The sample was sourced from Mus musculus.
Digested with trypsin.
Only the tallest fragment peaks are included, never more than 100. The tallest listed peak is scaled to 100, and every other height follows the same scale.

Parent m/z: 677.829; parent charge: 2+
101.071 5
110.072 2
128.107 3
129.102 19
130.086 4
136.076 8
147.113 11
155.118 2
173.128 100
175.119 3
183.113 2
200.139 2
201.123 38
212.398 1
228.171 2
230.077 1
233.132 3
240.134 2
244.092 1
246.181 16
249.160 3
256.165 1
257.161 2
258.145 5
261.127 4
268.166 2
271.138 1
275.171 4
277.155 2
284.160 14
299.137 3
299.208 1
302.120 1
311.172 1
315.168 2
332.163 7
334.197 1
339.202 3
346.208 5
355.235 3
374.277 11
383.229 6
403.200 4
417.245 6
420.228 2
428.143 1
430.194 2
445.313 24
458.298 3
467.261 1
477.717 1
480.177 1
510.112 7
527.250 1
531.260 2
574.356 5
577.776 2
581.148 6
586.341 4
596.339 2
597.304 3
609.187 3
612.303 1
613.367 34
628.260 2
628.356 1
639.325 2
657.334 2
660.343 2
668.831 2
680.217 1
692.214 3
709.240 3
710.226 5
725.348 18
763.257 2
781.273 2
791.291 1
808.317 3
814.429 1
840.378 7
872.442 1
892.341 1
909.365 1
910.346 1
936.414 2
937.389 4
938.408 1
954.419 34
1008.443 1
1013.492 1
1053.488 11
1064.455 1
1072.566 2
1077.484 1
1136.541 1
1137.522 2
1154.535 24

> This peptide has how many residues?
12 residues in total.

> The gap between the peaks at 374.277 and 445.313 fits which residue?
Subtraction gives 71.036, which matches the residue mass of alanine (A) (71.037).

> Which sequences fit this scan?
TVTVNDC[Trioxidation]EAKVK
Conf.: fairly confident

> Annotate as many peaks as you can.
y1-18 at 129.102, y1-17 at 130.086, y1 at 147.113, a2 at 173.128, b2-18 at 183.113, internal-AK at 200.139, b2 at 201.123, y2-18 at 228.171, internal-ND at 230.077, y2 at 246.181, b3-18 at 284.160, internal-AKV at 299.208, internal-TVN at 315.168, y3 at 374.277, b4-18 at 383.229, internal-TVND at 430.194, y4 at 445.313, y8^2+ at 477.717, internal-C[Trioxidation]EAK at 480.177, internal-NDC[Trioxidation]E at 510.112, y9^2+ at 527.250, y5 at 574.356, y10^2+ at 577.776, b6-18 at 612.303, y6 at 725.348, y7 at 840.378, b8-18 at 892.341, b8 at 910.346, y8-18 at 936.414, y8-17 at 937.389, y8 at 954.419, y9 at 1053.488, y10 at 1154.535